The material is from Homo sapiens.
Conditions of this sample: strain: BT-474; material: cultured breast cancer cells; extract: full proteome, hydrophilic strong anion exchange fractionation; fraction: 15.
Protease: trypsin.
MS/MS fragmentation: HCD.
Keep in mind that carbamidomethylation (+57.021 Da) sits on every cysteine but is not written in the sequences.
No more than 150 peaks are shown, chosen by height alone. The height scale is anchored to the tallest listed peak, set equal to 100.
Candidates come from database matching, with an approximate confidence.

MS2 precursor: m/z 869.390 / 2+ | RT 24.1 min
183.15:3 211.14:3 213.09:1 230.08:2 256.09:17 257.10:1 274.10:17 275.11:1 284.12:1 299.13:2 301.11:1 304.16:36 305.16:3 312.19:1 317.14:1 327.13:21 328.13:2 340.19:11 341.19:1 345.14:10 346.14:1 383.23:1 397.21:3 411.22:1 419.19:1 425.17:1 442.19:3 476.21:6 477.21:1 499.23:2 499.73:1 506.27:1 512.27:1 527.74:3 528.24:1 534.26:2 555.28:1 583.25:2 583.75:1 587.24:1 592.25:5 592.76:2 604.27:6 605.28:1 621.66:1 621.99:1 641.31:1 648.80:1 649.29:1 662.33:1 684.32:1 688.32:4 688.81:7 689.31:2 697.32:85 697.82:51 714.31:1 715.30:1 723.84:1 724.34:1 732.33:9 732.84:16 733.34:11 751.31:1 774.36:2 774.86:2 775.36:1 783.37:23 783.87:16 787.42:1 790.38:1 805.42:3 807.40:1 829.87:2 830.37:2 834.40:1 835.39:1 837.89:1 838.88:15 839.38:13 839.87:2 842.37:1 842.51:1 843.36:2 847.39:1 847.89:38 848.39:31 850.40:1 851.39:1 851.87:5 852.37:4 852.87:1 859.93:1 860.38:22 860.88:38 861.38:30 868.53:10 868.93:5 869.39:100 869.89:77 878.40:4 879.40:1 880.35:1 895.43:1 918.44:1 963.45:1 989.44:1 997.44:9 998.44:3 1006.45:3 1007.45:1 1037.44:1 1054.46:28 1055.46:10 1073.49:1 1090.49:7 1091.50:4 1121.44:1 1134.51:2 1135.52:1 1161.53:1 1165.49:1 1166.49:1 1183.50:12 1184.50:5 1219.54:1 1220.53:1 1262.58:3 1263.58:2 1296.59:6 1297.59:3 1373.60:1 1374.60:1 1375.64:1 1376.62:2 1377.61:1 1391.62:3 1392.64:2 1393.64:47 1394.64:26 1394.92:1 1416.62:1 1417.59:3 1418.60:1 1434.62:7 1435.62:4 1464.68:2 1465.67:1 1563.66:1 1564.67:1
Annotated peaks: 869.39 p^2+, 697.32 y12^2+, 869.89 p^2+ M+1, 697.82 y12^2+ M+1, 1393.64 y12, 860.88 p-NH3^2+, 304.16 y2, 861.38 p-NH3^2+ M+1, 1054.46 y9, 1394.64 y12 M+1, 783.37 y14^2+, 860.38 y7, 327.13 b3-H2O, 256.09 b2-H2O, 274.10 b2, 732.84 y13^2+, 783.87 y14^2+ M+1, 1183.50 y10, 733.34 y13^2+ M+1, 340.19 internal-PLE, 1055.46 y9 M+1, 345.14 b3, 997.44 y8, 732.33 y6, 1434.62 b13, 688.81 y12-NH3^2+, 1296.59 y11, 476.21 y4, 604.27 y5, 592.25 y10^2+, 1184.50 y10 M+1, 1435.62 b13 M+1, 688.32 y12-H2O^2+, 878.40 b8, 998.44 y8 M+1, 1262.58 b11, 397.21 internal-PLEG, 527.74 y9^2+, 1006.45 b9, 442.19 b4, 211.14 internal-PL, 305.16 y2 M+1, 1297.59 y11 M+1, 1417.59 b13-NH3, 183.15 internal-PL-CO, 843.36 y7-NH3, 499.23 y8^2+, 1376.62 y12-NH3, 534.26 internal-PLEGH, 689.31 y12-NH3^2+ M+1, 1464.68 y13, 592.76 y10^2+ M+1, 1134.51 b10, 328.13 b3-H2O M+1, 774.86 y14-NH3^2+, 1263.58 b11 M+1, 583.25 y10-H2O^2+, 774.36 y14-H2O^2+, 1418.60 b13-NH3 M+1, 648.80 y11^2+, 723.84 y13-H2O^2+, 317.14 a3, 850.40 a8, 1165.49 y10-H2O, 715.30 y6-NH3, 989.44 b9-NH3, 724.34 y13-H2O^2+ M+1, 1563.66 b14, 1007.45 b9 M+1, 662.33 internal-PLEGHQ, 419.19 y3, 555.28 b5, 1377.61 y12-NH3 M+1, 528.24 y9^2+ M+1, 1375.64 y12-H2O, 341.19 internal-PLE M+1, 879.40 b8 M+1, 275.11 b2 M+1, 583.75 y10-H2O^2+ M+1, 411.22 internal-APLE, 301.11 internal-QGD, 346.14 b3 M+1, 257.10 b2-H2O M+1, 842.37 y7-H2O, 477.21 y4 M+1, 587.24 y5-NH3, 714.31 y6-H2O, 1037.44 y9-NH3, 1135.52 b10 M+1, 499.73 y8^2+ M+1, 1564.67 b14 M+1, 775.36 y14-NH3^2+ M+1, 649.29 y11^2+ M+1, 1166.49 y10-H2O M+1, 383.23 internal-TAPL, 684.32 b6, 1416.62 b13-H2O
Sequence: (carb)-ETAPLEGHQQQGDER [99%]
PTMs: carbamylation on the N-terminus
Intensity explained: 83%
Backbone bonds with an ion: 14 of 14
Protein match: Y-box-binding protein 2 (YBX2, Q9Y2T7)
Location: 257-271
Protein's organism: Homo sapiens
Order not shown by the fragments: none